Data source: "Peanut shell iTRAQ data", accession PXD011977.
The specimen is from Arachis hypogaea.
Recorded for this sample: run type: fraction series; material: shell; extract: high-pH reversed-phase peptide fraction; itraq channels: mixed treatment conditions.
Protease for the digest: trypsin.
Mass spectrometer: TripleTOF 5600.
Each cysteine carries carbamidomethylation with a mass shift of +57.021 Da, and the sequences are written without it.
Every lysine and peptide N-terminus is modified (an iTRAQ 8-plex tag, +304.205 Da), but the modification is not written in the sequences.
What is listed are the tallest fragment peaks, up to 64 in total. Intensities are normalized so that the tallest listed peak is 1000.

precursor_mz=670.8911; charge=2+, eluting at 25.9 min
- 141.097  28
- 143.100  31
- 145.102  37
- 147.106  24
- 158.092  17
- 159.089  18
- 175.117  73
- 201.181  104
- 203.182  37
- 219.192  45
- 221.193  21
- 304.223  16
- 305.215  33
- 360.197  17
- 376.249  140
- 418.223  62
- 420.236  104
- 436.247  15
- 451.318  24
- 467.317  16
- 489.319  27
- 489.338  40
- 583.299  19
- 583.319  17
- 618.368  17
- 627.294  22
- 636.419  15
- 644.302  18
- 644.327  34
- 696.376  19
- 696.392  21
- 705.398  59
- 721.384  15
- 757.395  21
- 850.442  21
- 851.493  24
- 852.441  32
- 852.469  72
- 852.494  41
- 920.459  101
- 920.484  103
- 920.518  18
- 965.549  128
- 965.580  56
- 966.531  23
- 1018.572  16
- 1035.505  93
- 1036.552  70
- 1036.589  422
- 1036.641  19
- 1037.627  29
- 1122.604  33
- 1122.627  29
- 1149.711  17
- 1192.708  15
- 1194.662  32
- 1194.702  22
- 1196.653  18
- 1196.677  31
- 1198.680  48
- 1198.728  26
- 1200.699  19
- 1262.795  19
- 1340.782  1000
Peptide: ALFSQITTR
Posterior probability: 99%
Mods: only the fixed ones | Molecular formula: C53[13C]7H101N16[15N]O17 | Calculated mass: 1339.7767 Da | Precursor error: -6.7 ppm | Matched intensity: 18% | Cleavages seen: 6 of 8 | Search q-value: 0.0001 | Source protein: NAD(P)-binding domain-containing protein (Ahy_A04g019770, A0A445DGI7) | Species: Arachis hypogaea | Measured neutral mass: 1339.768 Da
Fragment ions: 158.092 -> y1-NH3, 175.117 -> y1, 305.215 -> intact tag, 360.197 -> y3-NH3, 376.249 -> b1, 418.223 -> y7-NH3(2+), 489.338 -> b2, 618.368 -> y5, 636.419 -> b3, 705.398 -> y6, 851.493 -> b5, 852.469 -> y7, 965.549 -> y8